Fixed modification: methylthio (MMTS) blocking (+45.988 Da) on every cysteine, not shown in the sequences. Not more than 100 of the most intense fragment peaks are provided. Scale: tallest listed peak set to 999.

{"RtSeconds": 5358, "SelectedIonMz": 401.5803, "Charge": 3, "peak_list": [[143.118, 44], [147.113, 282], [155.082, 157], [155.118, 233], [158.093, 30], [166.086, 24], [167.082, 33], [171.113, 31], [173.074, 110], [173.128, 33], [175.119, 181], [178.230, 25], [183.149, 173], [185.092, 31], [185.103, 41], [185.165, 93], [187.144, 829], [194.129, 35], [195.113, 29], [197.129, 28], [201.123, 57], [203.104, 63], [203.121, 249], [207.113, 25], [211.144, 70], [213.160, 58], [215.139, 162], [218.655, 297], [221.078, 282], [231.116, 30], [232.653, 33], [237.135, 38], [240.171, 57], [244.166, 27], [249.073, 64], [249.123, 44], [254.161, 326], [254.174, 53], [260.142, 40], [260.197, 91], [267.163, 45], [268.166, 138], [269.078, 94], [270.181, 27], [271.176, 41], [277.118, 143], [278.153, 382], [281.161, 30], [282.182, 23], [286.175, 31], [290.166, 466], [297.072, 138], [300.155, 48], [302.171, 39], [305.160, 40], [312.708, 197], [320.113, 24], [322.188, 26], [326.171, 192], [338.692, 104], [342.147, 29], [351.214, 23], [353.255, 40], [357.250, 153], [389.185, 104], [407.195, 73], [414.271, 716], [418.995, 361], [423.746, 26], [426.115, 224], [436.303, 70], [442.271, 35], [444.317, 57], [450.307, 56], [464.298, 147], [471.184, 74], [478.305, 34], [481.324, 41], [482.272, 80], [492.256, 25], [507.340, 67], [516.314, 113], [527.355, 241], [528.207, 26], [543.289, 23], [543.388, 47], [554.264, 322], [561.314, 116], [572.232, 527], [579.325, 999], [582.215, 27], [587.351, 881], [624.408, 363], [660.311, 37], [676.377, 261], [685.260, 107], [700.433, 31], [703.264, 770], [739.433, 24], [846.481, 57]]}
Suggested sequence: PRPLDPLGPLK
Certainty: 0.99
Formula: C56H95N15O14 | Theoretical neutral mass: 1201.7183 Da | Bond coverage: 9 of 10 | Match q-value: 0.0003 | From protein: Nuclear receptor corepressor 2 (Ncor2, Q9WU42) | Protein positions: 1366-1376 | Species: Mus musculus | Observed mass: 1201.719 Da
Assigned peaks:
* 147.113 = y1
* 260.197 = y2
* 357.250 = y3
* 414.271 = y4
* 527.355 = y5
* 624.408 = y6
* 312.708 = y6(2+)
* 739.433 = y7
* 254.161 = b2
* 351.214 = b3
* 464.298 = b4
* 232.653 = b4(2+)
* 579.325 = b5
* 290.166 = b5(2+)
* 676.377 = b6
* 338.692 = b6(2+)
* 846.481 = b8
* 423.746 = b8(2+)
* 237.135 = b2-17
* 561.314 = b5-18
* 281.161 = b5-18(2+)
* 436.303 = a4
* 268.166 = int(PLG)
* 326.171 = int(PLD)
* 478.305 = int(PLGPL)
* 482.272 = int(RPLD)

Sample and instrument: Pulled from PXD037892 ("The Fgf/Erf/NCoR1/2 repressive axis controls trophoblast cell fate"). The sample was sourced from Mus musculus. Sample conditions: strain: TSGFP trophoblast stem cell line; material: trophoblast stem cells; genotype: Tbl1x-3xFlag overexpression; treatment: PD0325901; dose: 3 µM; extract: anti-FLAG co-immunoprecipitation of nuclear extract, on-bead digest; method: Orbitrap Fusion Lumos. For digestion, trypsin was used. Fragmentation = HCD.